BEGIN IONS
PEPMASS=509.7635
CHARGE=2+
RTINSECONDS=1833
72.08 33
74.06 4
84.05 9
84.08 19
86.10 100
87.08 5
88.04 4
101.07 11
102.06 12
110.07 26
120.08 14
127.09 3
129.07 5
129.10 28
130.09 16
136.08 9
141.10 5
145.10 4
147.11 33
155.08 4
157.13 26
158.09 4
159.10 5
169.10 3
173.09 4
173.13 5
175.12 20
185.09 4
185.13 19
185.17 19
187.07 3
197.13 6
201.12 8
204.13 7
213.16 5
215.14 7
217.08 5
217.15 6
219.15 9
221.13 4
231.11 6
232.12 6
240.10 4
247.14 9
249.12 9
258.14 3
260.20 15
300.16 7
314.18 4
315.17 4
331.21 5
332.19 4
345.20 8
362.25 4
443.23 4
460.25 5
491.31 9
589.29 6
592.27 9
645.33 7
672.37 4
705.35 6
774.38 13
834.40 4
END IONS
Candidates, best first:
#1 LAEISSENR	probable
Formula: C41H71N13O17; Explained intensity: 31%; Protein match: Phorbol-ester/DAG-type domain-containing protein (citk-1, Q9XVH4); Residues: 189-197; Taxon: Caenorhabditis elegans; Observed mass: 1017.512 Da
Peak assignments: Imm-E-H2O at 84.05; Imm-L/I at 86.10; Imm-E at 102.06; a2 at 157.13; y1-NH3 at 158.09; y1 at 175.12; b2 at 185.13; y5 at 592.27; y6 at 705.35; y7 at 834.40

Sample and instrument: Species in the dataset: Caenorhabditis elegans and Homo sapiens. The proteins were cleaved with trypsin. Fragmentation by HCD; spectra measured on Q Exactive HF.